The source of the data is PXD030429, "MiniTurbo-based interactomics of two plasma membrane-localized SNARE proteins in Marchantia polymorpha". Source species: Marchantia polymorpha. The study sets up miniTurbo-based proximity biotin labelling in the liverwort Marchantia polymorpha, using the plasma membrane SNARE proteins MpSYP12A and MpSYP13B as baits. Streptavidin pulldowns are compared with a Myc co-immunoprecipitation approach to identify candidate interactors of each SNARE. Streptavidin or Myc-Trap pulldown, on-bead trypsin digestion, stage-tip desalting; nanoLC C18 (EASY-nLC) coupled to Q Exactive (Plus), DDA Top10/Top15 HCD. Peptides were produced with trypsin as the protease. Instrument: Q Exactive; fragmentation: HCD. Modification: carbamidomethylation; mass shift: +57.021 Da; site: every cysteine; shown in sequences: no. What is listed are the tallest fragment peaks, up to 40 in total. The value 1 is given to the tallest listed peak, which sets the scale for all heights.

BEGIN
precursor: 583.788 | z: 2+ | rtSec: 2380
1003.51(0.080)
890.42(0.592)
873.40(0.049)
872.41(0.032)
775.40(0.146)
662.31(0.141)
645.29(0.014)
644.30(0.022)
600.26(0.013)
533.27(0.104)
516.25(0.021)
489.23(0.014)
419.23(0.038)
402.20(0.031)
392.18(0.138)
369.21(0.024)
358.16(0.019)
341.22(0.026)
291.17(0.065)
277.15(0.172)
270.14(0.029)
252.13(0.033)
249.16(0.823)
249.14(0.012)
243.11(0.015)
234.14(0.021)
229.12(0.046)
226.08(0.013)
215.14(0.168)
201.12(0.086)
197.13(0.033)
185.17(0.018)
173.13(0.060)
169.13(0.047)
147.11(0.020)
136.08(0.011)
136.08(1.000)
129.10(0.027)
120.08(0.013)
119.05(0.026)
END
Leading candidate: YLDLENQGSK, probability 99%
Elemental formula: C50H79N13O19
Intensity explained: 87%
Cleavages seen: 9 of 9
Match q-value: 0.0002
Residues whose order the peaks leave open: none
Assignments: 129.10 y1-H2O, 136.08 immonium Y, 147.11 y1, 201.12 internal LD-CO, 229.12 internal LD, 234.14 y2, 243.11 internal NQ, 249.16 a2, 277.15 b2, 291.17 y3, 358.16 internal DLE, 392.18 b3, 402.20 y4-NH3, 419.23 y4, 516.25 y5-NH3, 533.27 y5, 644.30 y6-H2O, 645.29 y6-NH3, 662.31 y6, 775.40 y7, 872.41 y8-H2O, 873.40 y8-NH3, 890.42 y8, 1003.51 y9